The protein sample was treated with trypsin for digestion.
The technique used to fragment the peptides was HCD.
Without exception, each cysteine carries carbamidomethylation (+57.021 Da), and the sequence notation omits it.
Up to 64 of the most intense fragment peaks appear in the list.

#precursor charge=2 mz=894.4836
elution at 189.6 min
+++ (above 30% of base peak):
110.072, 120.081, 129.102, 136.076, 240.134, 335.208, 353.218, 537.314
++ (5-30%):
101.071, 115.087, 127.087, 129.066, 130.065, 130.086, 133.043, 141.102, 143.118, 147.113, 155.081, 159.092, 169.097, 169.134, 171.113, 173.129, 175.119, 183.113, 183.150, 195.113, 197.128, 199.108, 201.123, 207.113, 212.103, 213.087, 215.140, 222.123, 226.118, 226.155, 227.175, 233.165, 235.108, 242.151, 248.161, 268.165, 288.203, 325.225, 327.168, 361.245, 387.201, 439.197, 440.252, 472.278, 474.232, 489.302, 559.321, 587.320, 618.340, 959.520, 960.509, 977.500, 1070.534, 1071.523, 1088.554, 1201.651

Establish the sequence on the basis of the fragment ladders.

Given a precursor m/z of 894.4836 and a charge of 2+, the neutral mass equals 1786.953 Da.

y-ion series, C-terminus onward, starting at 19.018 (water plus a proton):
y1 147.113: +128.095 = K
y2 248.161: +101.048 = T
y3 361.245: +113.084 = L/I
y4 489.302: +128.057 = Q
y5 618.340: +129.038 = E
y? 959.520: +341.180 = a gap that this step does not resolve
y? 1088.554: +129.034 = E
y? 1201.651: +113.097 = L/I
Last y ion to whole peptide (MH+): 586.31 = a gap that this step does not resolve

The b ladder begins at 1.007 (a proton) and is read from the N-terminus:
b? 240.134: +239.127 = a gap that this step does not resolve
b? 353.218: +113.084 = L/I
b? 440.252: +87.034 = S
b? 587.320: +147.068 = F

Partial sequence: <gap 239.127>LSFLE<gap 341.180>EQLTK. Any L could be I.

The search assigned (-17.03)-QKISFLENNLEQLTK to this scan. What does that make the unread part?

239.127 Da is (-17.03)-QK, whose residues add up to 239.127.
341.180 Da is NNL, whose residues add up to 341.170.
Its calculated mass is 1786.947 Da, and the precursor gives 1786.953.

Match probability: 99%
Peak identities: 147.113 [y1] | 248.161 [y2] | 361.245 [y3] | 489.302 [y4] | 618.340 [y5] | 959.520 [y8] | 1088.554 [y9] | 1201.651 [y10] | 240.134 [b2] | 353.218 [b3] | 440.252 [b4] | 587.320 [b5] | 129.102 [y1-H2O] | 130.086 [y1-NH3] | 472.278 [y4-NH3] | 1070.534 [y9-H2O] | 1071.523 [y9-NH3] | 222.123 [b2-H2O] | 335.208 [b3-H2O] | 325.225 [a3] | 559.321 [a5] | 101.071 [imm(Q)] | 120.081 [imm(F)]